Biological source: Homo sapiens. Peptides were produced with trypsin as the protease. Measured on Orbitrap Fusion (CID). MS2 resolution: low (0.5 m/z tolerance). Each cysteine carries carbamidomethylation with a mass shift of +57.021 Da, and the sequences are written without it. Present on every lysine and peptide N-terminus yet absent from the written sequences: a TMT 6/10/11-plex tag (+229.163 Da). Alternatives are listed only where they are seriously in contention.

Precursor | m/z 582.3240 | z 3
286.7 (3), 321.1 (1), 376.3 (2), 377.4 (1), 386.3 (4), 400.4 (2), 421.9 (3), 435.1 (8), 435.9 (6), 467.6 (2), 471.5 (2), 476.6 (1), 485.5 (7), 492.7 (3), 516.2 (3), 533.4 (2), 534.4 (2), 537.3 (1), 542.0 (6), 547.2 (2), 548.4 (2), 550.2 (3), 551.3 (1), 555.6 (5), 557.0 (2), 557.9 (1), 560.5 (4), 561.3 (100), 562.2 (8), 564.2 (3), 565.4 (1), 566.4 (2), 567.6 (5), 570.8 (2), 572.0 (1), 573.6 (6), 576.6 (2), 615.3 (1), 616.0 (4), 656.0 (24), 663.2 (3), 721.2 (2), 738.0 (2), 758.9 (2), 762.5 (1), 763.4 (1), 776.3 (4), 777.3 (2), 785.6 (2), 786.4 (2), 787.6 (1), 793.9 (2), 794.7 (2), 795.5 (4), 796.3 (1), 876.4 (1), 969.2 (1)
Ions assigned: 400.4 = b5++ | 435.1 = y3+ | 435.9 = b6++ | 485.5 = b7++ | 542.0 = b8++ | 550.2 = y4+ | 551.3 = y4+ 13C | 656.0 = b10++ | 663.2 = y5+ | 776.3 = y6+ | 777.3 = y6+ 13C
First choice: ARDINAVLIDMER, secure
PTMs: only the fixed ones
Chemical formula: C71[13C]4H130N21[15N]O23S
Precursor mass error: -0.2 ppm
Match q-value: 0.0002
From protein: Double-stranded RNA-specific adenosine deaminase (ADAR, P55265)
Residues: 327-339
Species: Homo sapiens